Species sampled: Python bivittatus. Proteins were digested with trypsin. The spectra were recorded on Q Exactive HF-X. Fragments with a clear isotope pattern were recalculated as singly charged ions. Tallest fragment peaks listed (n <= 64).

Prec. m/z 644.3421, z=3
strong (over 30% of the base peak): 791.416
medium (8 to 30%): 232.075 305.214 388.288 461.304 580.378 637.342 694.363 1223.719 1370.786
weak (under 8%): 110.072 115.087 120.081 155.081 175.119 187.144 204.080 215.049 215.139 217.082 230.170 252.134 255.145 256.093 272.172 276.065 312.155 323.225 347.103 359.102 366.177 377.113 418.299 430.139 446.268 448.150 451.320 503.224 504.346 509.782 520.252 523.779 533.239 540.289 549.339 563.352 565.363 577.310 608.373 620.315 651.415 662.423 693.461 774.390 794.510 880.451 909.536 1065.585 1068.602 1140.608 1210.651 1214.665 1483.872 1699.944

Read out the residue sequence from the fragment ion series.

The precursor sits at m/z 644.3421 with charge 3+, so the neutral mass is 1930.004 Da.

y-ion ladder, read starting at the C-terminus, from H2O plus a proton (19.018):
y1 175.119: +156.101 = R
y2 272.172: +97.053 = P
y(n) 540.289: +268.117 = a gap (could be H + M, in either order)
y(n) 637.342: +97.053 = P
y(n) 694.363: +57.021 = G
y(n) 791.416: +97.053 = P
y(n) 1223.719: +432.303 = K(+304.21)
y(n) 1370.786: +147.067 = F
y(n) 1483.872: +113.086 = L/I
y(n) 1699.944: +216.072 = a gap (could be D + T, or E + S, in either order)
End of the y ladder to MH+: 231.07 = a gap (could be A + C(+57.02), in either order)

b series, read from the N-terminus, beginning at a proton (1.007):
b2 232.075: +231.068 = a gap (could be A + C(+57.02), in either order)
b3 347.103: +115.028 = D
b4 448.150: +101.047 = T
b(n) 1140.608: +692.458 = an unassigned stretch

Partial sequence: {231.068}DTLFK(+304.21)PGP{268.117}PR. I and L are not distinguished.

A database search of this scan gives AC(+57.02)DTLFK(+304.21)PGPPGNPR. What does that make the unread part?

231.068 = AC(+57.02) (calculated 231.068)
268.117 = PGN (calculated 268.117)
Total: 1930.006 Da calculated, 1930.004 Da from the precursor.

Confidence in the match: almost certain, 99%
Fragment matches:
120.081  imm F
155.081  internal PG
175.119  y1
187.144  internal TL-CO
204.080  a2
215.139  internal TL
217.082  internal DT
232.075  b2
252.134  internal PGP
255.145  y2-NH3
272.172  y2
276.065  internal C(+57.02)D
305.214  intact tag
347.103  b3
359.102  internal C(+57.02)DT-H2O
366.177  internal PPGN
377.113  internal C(+57.02)DT
430.139  b4-H2O
448.150  b4
520.252  internal PGPPGN
540.289  y5
580.378  internal FK(+304.21)
620.315  y6-NH3
637.342  y6
693.461  internal LFK(+304.21)
694.363  y7
774.390  y8-NH3
791.416  y8
794.510  internal TLFK(+304.21)
1140.608  b7
1223.719  y9
1370.786  y10
1483.872  y11
1699.944  y13